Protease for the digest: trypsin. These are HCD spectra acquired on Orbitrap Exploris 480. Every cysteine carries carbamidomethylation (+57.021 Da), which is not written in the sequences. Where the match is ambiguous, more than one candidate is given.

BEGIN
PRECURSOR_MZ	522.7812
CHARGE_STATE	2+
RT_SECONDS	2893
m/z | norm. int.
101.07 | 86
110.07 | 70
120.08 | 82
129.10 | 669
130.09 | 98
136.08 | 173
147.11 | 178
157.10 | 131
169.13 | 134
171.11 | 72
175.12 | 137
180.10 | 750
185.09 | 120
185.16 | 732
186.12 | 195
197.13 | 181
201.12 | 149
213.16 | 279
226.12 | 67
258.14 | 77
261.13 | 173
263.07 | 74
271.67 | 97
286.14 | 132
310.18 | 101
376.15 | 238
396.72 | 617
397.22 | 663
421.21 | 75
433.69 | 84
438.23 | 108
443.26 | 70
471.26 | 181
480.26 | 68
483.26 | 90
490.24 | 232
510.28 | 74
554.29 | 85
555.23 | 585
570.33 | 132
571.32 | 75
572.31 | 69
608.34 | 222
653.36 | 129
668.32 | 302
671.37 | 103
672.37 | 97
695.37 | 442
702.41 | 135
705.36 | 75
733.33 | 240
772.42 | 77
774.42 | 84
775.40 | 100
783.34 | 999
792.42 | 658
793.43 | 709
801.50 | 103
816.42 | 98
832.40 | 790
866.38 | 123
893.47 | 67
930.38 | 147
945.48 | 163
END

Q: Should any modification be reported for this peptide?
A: Modifications to report: none.

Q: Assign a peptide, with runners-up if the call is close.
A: VIVNDDLEK
Confidence: 99%
Could also be: n/a

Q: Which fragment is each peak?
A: 129.10 [y1-H2O] | 130.09 [y1-NH3] | 147.11 [y1] | 185.16 [a2] | 213.16 [b2] | 258.14 [y2-H2O] | 733.33 [y6] | 832.40 [y7] | 945.48 [y8]
Apparently also in the isolation window: GKEGVVTTPSGLQYK, 3+, precursor 521.95. Ions: 186.12 [b2] | 310.18 [y2] | 438.23 [y3] | 471.26 [b5] | 608.34 [y5] | 671.37 [b7] | 695.37 [y6] | 772.42 [b8] | 792.42 [y7] | 893.47 [y8]